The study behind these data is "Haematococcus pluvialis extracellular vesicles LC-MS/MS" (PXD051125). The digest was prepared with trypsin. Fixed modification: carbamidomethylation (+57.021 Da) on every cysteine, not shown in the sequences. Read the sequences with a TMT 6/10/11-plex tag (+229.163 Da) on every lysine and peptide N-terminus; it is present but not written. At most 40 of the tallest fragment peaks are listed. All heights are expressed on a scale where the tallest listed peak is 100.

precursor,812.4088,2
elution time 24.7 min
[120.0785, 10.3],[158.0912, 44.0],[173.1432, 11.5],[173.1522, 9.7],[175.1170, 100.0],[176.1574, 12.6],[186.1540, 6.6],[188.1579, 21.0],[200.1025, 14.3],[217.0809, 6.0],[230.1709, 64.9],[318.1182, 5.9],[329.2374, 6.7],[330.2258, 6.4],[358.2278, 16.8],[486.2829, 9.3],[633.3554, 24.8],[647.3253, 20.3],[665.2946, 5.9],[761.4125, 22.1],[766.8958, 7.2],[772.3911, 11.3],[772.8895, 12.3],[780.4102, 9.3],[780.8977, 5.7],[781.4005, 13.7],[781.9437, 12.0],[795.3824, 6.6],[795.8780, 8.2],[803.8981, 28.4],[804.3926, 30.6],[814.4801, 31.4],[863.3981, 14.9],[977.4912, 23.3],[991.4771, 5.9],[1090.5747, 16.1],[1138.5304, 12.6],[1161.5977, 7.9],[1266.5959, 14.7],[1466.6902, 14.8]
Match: QGAFQSELAQCR, probability 0.99
Modified residues: only the fixed ones; Chemical formula: C65[13C]4H111N20[15N]O22S; Calculated monoisotopic mass: 1622.8038 Da; Precursor mass error: -0.5 ppm; Bonds covered: 8 of 11; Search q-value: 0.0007; Source protein: Acyl-CoA_dh_1 domain-containing protein (HaLaN_19080, A0A699ZKZ6); Position in protein: 31-42; Residues whose order the peaks leave open: G2-A3, S6-E7, Q10-C11
Peaks accounted for: 175.12 y1; 230.17 tag ion; 158.09 y1-NH3; 804.39 precursor-NH3²⁺ 13C; 803.90 precursor-NH3²⁺; 633.36 b4; 977.49 b7; 761.41 b5; 647.33 y5; 358.23 b1; 1090.57 b8; 863.40 y7; 1266.60 y11; 200.10 internal-AQ; 1138.53 y9; 120.08 immonium F; 486.28 b3; 1161.60 b9; 217.08 internal-SE; 991.48 y8; 318.12 y2-NH3